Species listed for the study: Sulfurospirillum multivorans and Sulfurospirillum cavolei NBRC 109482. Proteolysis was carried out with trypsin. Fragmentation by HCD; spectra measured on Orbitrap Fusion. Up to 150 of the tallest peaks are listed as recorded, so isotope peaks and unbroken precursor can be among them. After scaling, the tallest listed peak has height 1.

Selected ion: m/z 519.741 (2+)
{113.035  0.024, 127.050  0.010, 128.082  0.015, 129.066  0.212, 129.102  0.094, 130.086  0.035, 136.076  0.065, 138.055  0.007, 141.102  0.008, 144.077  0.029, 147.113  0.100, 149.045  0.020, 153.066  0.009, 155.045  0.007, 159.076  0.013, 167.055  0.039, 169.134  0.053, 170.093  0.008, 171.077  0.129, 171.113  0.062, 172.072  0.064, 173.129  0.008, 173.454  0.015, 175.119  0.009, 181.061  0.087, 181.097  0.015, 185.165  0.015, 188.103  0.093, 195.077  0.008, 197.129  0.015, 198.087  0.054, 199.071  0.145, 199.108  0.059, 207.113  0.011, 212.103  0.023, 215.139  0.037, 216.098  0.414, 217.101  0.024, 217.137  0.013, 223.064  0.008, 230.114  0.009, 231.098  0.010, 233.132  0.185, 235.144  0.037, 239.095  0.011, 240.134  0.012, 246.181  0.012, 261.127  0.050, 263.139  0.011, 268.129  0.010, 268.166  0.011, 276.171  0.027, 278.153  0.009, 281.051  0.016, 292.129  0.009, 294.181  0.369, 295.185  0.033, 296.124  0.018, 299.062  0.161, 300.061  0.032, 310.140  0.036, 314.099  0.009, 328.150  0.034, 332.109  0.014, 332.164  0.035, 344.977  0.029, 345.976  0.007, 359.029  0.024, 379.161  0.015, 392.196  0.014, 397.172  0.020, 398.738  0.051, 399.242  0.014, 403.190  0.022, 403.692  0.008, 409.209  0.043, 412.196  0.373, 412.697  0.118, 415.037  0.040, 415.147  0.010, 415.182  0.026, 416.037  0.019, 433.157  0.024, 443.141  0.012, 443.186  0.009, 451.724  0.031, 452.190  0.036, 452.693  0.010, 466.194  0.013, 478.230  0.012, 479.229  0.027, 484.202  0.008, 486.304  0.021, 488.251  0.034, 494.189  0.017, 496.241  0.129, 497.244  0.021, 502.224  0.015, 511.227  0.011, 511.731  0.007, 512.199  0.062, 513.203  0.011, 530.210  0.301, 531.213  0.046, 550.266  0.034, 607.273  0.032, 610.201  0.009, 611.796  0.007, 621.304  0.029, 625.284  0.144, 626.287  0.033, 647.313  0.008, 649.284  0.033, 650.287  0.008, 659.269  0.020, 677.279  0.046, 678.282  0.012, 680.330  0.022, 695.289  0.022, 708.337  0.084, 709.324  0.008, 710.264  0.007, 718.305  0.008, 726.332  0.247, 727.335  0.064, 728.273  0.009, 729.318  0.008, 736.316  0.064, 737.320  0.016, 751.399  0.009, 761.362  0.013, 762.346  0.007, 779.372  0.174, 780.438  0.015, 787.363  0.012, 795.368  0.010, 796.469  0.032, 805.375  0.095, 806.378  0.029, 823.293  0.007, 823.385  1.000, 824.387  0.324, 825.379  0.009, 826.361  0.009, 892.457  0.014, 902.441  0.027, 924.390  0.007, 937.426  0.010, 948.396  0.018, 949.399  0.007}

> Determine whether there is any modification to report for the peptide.
No, there is none to report.

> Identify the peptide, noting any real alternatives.
1. TNPTESDFK	very high, 99%

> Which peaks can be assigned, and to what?
147.113 -> y1; 294.181 -> y2; 409.209 -> y3; 496.241 -> y4; 625.284 -> y5; 726.332 -> y6; 823.385 -> y7; 412.196 -> y7 2+; 937.426 -> y8; 216.098 -> b2; 129.102 -> y1-H2O; 130.086 -> y1-NH3; 276.171 -> y2-H2O; 478.230 -> y4-H2O; 607.273 -> y5-H2O; 805.375 -> y7-H2O; 403.190 -> y7-H2O 2+; 198.087 -> b2-H2O; 199.071 -> b2-NH3; 296.124 -> b3-NH3; 397.172 -> b4-NH3; 728.273 -> b7-NH3; 188.103 -> a2; 511.227 -> precursor-NH3 2+; 171.113 -> int. PT-CO; 181.097 -> int. PT-H2O; 199.108 -> int. PT; 212.103 -> int. NP; 231.098 -> int. TE; 310.140 -> int. PTE-H2O; 314.099 -> int. ESD-H2O; 328.150 -> int. PTE; 332.109 -> int. ESD; 415.182 -> int. PTES; 433.157 -> int. TESD; 530.210 -> int. PTESD; 677.279 -> int. PTESDF; 217.101 -> b2 isotope; 295.185 -> y2 isotope; 403.692 -> y7-H2O 2+ isotope; 412.697 -> y7 2+ isotope; 497.244 -> y4 isotope; 511.731 -> precursor-NH3 2+ isotope; 531.213 -> int. PTESD isotope; 626.287 -> y5 isotope; 678.282 -> int. PTESDF isotope; 727.335 -> y6 isotope; 806.378 -> y7-H2O isotope; 824.387 -> y7 isotope

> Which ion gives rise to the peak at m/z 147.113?
m/z 147.113, ion y1, the last residue (K), charge 1+.

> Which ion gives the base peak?
Ion: y7. m/z: 823.385. Corresponds to the last 7 residues (PTESDFK), charge 1+.

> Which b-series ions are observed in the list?
b2.

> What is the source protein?
Thoeris protein ThsB TIR-like domain-containing protein (SMUL_1274, A0AA86DZ89, Sulfurospirillum multivorans), residues 17 to 25.